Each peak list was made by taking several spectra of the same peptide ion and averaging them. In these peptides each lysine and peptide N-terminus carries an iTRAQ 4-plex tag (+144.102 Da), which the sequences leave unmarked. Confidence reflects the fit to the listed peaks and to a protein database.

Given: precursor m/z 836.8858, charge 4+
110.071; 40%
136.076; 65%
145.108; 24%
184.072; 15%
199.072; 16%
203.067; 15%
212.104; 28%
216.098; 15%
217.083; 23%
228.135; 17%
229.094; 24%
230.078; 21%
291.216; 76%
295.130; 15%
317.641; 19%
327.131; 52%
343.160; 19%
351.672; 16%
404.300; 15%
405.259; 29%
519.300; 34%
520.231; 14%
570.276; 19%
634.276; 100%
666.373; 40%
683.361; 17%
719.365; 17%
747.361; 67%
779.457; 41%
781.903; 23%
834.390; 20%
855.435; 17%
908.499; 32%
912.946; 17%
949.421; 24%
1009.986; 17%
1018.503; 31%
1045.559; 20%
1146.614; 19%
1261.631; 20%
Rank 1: NM(+15.99)NNISDTDGSPNDFTSIDTHELFNNK
How sure: 0.99
Modified residues: oxidation on M2 | Elemental formula: C134[13C]6H214N38[15N]2O53S | Theoretical neutral mass: 3343.5143 Da | Stretches of unproven order: N1-N3, T8-S11, P12-N13, T16-I18
Matched peaks: {"291.22": "y1+ +K", "405.26": "y2+ +N", "519.30": "y3+ +N", "666.37": "y4+ +F", "779.46": "y5+ +L", "908.50": "y6+ +E", "1045.56": "y7+ +H", "1146.61": "y8+ +T", "1261.63": "y9+ +D", "781.90": "y12++ +TSI", "855.44": "y13++ +F", "912.95": "y14++ +D", "1018.50": "y16++ +PN", "520.23": "b3+ +NM(+15.99)N", "634.28": "b4+ +N", "747.36": "b5+ +I", "834.39": "b6+ +S", "949.42": "b7+ +D", "1009.99": "y16-NH3++", "570.28": "b4-CH4SO+", "683.36": "b5-CH4SO+", "719.37": "a5+", "199.07": "DT-H2O internal", "203.07": "SD internal", "212.10": "PN internal", "217.08": "DT internal", "228.14": "NI internal", "229.09": "NN internal", "230.08": "ND internal", "327.13": "PND internal", "110.07": "H immonium", "145.11": "tag ion"}

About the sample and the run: Organism: Plasmodium falciparum. Peptides were fragmented with HCD.